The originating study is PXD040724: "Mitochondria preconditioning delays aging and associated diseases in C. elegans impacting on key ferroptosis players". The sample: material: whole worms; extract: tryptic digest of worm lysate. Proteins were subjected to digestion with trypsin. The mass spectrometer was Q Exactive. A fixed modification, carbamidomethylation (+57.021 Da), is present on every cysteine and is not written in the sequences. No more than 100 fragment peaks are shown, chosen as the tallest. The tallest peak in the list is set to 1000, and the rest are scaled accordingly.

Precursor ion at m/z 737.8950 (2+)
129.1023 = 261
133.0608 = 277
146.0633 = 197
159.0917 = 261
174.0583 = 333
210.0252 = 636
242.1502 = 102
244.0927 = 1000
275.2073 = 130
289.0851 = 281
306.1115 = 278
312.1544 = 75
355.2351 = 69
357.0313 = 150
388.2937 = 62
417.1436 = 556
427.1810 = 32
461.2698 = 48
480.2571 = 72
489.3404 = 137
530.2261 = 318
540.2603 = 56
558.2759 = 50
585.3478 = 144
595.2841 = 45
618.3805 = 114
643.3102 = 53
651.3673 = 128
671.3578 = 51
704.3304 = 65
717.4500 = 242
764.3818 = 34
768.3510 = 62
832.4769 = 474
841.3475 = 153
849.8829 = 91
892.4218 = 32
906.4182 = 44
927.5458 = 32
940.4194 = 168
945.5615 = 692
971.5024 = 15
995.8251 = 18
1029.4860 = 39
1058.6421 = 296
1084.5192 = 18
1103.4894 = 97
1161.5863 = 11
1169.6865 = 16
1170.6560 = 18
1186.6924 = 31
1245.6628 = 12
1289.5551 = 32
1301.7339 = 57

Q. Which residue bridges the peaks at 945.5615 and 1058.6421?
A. The separation is 113.0806, consistent with leucine or isoleucine (L/I) at residue mass 113.0841.

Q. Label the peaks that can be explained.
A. y(2) = 275.2073 | y(3) = 388.2937 | y(4) = 489.3404 | y(5) = 618.3805 | y(6) = 717.4500 | y(7) = 832.4769 | y(8) = 945.5615 | y(9) = 1058.6421 | y(10) = 1186.6924 | y(11) = 1301.7339 | y(11)(2+) = 651.3673 | b(1) = 174.0583 | b(2) = 289.0851 | b(3) = 417.1436 | b(4) = 530.2261 | b(5) = 643.3102 | y(1)-H2O = 129.1023 | y(8)-H2O = 927.5458 | y(10)-NH3 = 1169.6865 | y(10)-NH3(2+) = 585.3478 | a(1) = 146.0633 | QL internal = 242.1502 | DQ internal = 244.0927 | QLL internal = 355.2351

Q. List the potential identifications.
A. [+42.0106]-MDQLLDVETLKK - 99%